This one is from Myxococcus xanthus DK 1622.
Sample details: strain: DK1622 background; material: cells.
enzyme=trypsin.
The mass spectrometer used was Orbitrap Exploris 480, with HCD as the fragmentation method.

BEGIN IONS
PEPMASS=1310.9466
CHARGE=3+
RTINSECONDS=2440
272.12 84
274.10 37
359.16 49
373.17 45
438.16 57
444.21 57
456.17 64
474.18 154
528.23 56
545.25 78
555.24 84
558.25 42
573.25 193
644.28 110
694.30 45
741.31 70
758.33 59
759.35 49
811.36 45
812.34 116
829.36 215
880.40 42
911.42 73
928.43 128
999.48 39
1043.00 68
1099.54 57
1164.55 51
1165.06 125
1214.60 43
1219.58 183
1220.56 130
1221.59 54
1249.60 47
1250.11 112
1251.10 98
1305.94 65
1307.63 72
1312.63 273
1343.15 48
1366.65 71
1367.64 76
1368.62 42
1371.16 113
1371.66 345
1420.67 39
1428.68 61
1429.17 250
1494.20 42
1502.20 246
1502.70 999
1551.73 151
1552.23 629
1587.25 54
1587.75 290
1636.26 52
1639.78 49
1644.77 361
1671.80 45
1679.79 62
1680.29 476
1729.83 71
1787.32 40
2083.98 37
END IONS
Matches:
* AEASDVANAVFDGADAVMLSGETASGKFPIESVQMMER (good)
PTMs: none; Molecular formula: C166H264N44O60S3; Calculated monoisotopic mass: 3929.8122 Da; Precursor error: +1.5 ppm; Backbone bonds with an ion: 17 of 37; Protein match: Pyruvate kinase (pyk, Q1CYU9); Species: Myxococcus xanthus
Matched peaks: y26^2+ 13C 1371.66 | y28^2+ 1502.20 | b9 829.36 | b6 573.25 | y10 1219.58 | b5 474.18 | y29^2+ 1551.73 | y35^3+ 1220.56 | b10 928.43 | b9-NH3 812.34 | y26^2+ 1371.16 | y23^2+ 13C 1250.11 | b7 644.28 | b6-H2O 555.24 | b3 272.12 | y11 13C 1367.64 | b10-NH3 911.42 | y11 1366.65 | b8-NH3 741.31 | b5-H2O 456.17 | y32^2+ 1679.79 | y27^2+ 1428.68 | b8 758.33 | internal-ESVQ 444.21 | y30^2+ 1587.25 | y21^2+ 1164.55 | b4 359.16 | y23^2+ 1249.60 | y5 694.30 | internal-ASDV 373.17 | b9-H2O 811.36 | y7 880.40 | internal-ASD 274.10 | y19 2083.98